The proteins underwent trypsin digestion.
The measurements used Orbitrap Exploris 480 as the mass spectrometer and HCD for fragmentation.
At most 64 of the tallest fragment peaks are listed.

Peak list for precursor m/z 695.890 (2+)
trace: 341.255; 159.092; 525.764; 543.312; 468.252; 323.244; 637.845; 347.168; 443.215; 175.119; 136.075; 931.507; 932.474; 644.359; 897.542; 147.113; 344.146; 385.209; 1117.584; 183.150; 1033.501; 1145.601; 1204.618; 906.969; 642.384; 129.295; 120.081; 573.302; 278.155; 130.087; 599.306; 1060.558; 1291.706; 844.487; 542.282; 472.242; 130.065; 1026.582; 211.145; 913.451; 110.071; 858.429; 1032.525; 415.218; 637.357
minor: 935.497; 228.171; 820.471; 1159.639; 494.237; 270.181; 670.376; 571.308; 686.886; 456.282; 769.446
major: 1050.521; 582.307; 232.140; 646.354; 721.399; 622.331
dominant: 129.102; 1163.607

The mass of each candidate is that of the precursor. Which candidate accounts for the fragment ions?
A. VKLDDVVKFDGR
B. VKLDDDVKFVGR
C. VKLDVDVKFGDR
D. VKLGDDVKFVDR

Answer A: VKLDDVVKFDGR. Tally of matched b and y ions: 23 for A, 17 for B, 19 for C and 9 for D.

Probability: 99%
Fragment ions: 120.081: Imm-F | 175.119: y1+ | 211.145: b2-NH3+ | 228.171: b2+ | 232.140: y2+ | 323.244: b3-H2O+ | 341.255: b3+ | 344.146: LDD internal | 347.168: y3+ | 443.215: LDDV internal | 456.282: b4+ | 468.252: y8++ | 472.242: KLDD internal | 494.237: y4+ | 525.764: y9++ | 543.312: a5+ | 571.308: b5+ | 573.302: y10-H2O++ | 582.307: y10++ | 622.331: y5+ | 637.845: y11-NH3++ | 642.384: a6+ | 646.354: y11++ | 670.376: b6+ | 686.886: prec-H2O++ | 721.399: y6+ | 769.446: b7+ | 820.471: y7+ | 897.542: b8+ | 935.497: y8+ | 1033.501: y9-NH3+ | 1050.521: y9+ | 1145.601: y10-H2O+ | 1159.639: b10+ | 1163.607: y10+ | 1291.706: y11+